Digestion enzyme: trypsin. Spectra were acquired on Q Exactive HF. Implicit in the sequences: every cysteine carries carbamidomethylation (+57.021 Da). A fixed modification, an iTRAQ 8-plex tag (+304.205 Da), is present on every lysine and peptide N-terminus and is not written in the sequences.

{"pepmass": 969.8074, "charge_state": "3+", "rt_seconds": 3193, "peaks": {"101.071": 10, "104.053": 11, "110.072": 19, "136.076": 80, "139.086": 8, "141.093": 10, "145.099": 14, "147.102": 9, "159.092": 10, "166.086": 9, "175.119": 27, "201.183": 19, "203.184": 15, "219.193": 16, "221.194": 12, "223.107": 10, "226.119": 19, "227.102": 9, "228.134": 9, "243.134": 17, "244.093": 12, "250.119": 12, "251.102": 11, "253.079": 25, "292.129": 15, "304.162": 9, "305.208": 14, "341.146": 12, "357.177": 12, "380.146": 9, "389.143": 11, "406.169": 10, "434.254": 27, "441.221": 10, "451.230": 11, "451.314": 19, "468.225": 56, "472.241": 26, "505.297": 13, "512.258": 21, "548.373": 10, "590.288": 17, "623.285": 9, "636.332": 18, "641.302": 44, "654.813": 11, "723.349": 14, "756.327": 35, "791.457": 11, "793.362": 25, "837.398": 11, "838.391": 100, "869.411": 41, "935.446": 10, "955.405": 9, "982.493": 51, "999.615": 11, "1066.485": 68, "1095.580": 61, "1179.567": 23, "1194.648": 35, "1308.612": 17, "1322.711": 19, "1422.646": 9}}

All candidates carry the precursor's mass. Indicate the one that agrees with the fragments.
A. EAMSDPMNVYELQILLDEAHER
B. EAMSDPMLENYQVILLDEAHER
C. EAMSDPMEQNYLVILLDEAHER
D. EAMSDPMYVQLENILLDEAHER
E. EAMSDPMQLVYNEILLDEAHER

B
Matched b and y ions: 15 for A, 20 for B, 16 for C, 15 for D and 15 for E.

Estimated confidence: 99%
Explained peaks:
101.07,imm(Q)
104.05,imm(M)
110.07,imm(H)
136.08,imm(Y)
175.12,y1
228.13,int. QV
243.13,int. LE
244.09,int. EN
292.13,int. YQ
304.16,y2
357.18,int. LEN
406.17,int. NYQ
434.25,b1
441.22,y3
505.30,b2
512.26,y4
623.29,y5-18
636.33,b3
641.30,y5
756.33,y6
838.39,b5
869.41,y7
935.45,b6
982.49,y8
1066.49,b7
1095.58,y9
1179.57,b8
1194.65,y10
1308.61,b9
1322.71,y11
1422.65,b10